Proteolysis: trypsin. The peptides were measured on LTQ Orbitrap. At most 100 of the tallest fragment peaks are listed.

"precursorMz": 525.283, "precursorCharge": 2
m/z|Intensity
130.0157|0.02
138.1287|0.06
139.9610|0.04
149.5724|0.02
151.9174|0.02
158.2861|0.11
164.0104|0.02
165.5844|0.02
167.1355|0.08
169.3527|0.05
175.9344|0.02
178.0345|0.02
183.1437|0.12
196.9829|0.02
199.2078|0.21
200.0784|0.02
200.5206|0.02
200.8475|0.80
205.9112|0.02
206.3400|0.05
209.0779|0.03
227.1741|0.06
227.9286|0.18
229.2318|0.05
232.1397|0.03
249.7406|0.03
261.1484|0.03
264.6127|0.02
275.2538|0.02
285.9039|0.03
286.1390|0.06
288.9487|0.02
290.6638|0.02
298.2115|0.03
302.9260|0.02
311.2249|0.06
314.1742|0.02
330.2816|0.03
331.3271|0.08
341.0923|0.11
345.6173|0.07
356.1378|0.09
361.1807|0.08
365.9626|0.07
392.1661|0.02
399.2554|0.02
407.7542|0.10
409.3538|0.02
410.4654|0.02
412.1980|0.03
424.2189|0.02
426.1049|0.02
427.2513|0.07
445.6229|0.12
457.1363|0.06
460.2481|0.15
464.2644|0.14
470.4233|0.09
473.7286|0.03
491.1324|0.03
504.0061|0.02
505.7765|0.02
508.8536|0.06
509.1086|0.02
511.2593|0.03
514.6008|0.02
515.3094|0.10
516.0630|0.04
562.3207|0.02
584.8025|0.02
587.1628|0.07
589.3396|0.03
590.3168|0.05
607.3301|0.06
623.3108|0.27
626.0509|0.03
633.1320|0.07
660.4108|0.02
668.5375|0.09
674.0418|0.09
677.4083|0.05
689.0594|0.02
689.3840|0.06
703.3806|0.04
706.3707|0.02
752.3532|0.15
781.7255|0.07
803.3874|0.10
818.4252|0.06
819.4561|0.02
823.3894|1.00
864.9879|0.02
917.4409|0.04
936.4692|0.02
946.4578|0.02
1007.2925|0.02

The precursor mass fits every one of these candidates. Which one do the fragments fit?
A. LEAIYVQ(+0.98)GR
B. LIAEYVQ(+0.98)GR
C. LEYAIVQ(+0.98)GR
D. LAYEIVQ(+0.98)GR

Choice B, LIAEYVQ(+0.98)GR. How many b and y ions does each candidate match? 10 for A, 14 for B, 7 for C and 7 for D.

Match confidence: 0.99
Peak assignments:
  232.1397 y2
  361.1807 y3
  460.2481 y4
  623.3108 y5
  752.3532 y6
  823.3894 y7
  412.1980 y7(2+)
  936.4692 y8
  227.1741 b2
  298.2115 b3
  427.2513 b4
  590.3168 b5
  689.3840 b6
  818.4252 b7
  399.2554 a4
  562.3207 a5
  286.1390 int VQ(+0.98)G